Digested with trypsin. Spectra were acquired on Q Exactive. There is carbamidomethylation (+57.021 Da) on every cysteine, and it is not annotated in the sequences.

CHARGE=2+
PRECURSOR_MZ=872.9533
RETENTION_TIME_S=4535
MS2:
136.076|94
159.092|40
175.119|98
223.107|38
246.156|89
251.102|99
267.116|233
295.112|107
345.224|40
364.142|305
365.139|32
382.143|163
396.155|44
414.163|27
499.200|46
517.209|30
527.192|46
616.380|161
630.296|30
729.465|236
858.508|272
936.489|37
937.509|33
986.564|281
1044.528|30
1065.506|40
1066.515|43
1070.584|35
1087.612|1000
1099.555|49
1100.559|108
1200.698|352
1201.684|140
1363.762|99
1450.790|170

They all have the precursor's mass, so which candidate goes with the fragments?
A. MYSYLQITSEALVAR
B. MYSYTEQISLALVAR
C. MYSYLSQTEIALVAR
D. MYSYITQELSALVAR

Option D, MYSYITQELSALVAR. b and y ions matched: 9 for A, 9 for B, 9 for C and 13 for D.

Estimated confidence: 0.99
Peaks accounted for: 175.119 -> y1; 246.156 -> y2; 345.224 -> y3; 616.380 -> y6; 729.465 -> y7; 858.508 -> y8; 986.564 -> y9; 1087.612 -> y10; 1200.698 -> y11; 1363.762 -> y12; 1450.790 -> y13; 295.112 -> b2; 382.143 -> b3; 1070.584 -> y10-NH3; 527.192 -> b4-H2O; 267.116 -> a2; 223.107 -> YS-CO internal; 251.102 -> YS internal; 136.076 -> imm(Y)